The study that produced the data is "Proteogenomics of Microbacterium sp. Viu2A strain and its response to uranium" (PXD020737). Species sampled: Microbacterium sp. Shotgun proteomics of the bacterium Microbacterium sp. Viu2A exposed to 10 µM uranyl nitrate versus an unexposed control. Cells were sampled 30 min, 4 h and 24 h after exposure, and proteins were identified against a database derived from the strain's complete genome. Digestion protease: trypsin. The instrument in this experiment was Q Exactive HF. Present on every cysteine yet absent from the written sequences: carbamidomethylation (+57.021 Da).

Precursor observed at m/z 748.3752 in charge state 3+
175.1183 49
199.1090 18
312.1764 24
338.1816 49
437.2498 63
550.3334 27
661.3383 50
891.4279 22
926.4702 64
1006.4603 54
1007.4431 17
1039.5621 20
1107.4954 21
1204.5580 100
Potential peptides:
1. ISHVINFDIPTDTESYVHR (0.99)
PTMs: none | Calculated mass: 2242.1018 Da | Precursor error: +0.9 ppm | Explained intensity: 97% | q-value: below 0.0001 | Observed mass: 2242.104 Da | Order taken from the database: I1-H3, N6-D8, T13-E14, S15-V17
Peak assignments: 175.1183 y1 +R; 312.1764 y2 +H; 661.3383 y5 +SYV; 891.4279 y7 +TE; 1006.4603 y8 +D; 1107.4954 y9 +T; 1204.5580 y10 +P; 338.1816 b3 +ISH; 437.2498 b4 +V; 550.3334 b5 +I; 926.4702 b8 +NFD; 1039.5621 b9 +I; 199.1090 int PT